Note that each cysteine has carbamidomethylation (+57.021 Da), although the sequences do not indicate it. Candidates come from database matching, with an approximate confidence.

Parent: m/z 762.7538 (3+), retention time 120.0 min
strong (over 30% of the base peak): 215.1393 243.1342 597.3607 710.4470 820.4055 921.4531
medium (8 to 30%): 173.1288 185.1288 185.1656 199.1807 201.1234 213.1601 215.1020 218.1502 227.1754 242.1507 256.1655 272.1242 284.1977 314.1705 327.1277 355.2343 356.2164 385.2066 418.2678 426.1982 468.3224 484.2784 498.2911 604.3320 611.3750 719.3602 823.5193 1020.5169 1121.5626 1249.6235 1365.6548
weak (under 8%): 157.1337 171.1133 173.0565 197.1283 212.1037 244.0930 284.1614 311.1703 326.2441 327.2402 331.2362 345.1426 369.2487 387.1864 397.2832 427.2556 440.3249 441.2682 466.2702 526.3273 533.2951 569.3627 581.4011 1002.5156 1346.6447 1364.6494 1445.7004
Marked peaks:
mz,ion
218.1502,y2 +AK
331.2362,y3 +L
418.2678,y4 +S
533.2951,y5 +D
604.3320,y6 +A
719.3602,y7 +D
820.4055,y8 +T
921.4531,y9 +T
1020.5169,y10 +V
1121.5626,y11 +T
1249.6235,y13 +GA
1364.6494,y14 +D
243.1342,b2 +IE
356.2164,b3 +L
427.2556,b4 +A
498.2911,b5 +A
597.3607,b6 +V
710.4470,b7 +L
823.5193,b8 +L
201.1234,y2-NH3
1002.5156,y10-H2O
1346.6447,y14-H2O
1445.7004,y15-H2O
215.1393,a2
569.3627,a6
157.1337,internal LA-CO
171.1133,internal AV
173.0565,internal DG
185.1288,internal LA
185.1656,internal VL-CO
199.1807,internal LL-CO
213.1601,internal VL
215.1020,internal VD
227.1754,internal LL
242.1507,internal AAV
244.0930,internal DGA
256.1655,internal LAA
272.1242,internal VDG
284.1977,internal AVL
314.1705,internal ELA
326.2441,internal VLL
345.1426,internal DGAT
355.2343,internal LAAV
385.2066,internal ELAA
387.1864,internal ADSL
397.2832,internal AVLL
441.2682,internal LLVD
Putative peptide: IELAAVLLVDGATVTTDADSLAK
Confidence in the match: very strong, 99%
Mods: none; Elemental formula: C100H172N24O36; Precursor mass error: +1.3 ppm; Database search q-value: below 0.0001; Source protein: 50S ribosomal protein L21 (rplU, A0ACD4BAA8); Location: 34-56; Measured neutral mass: 2285.240 Da

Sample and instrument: The specimen is from Microbacterium sp. Recorded for this sample: strain: HG3. The digestion used trypsin. Instrument | Q Exactive HF.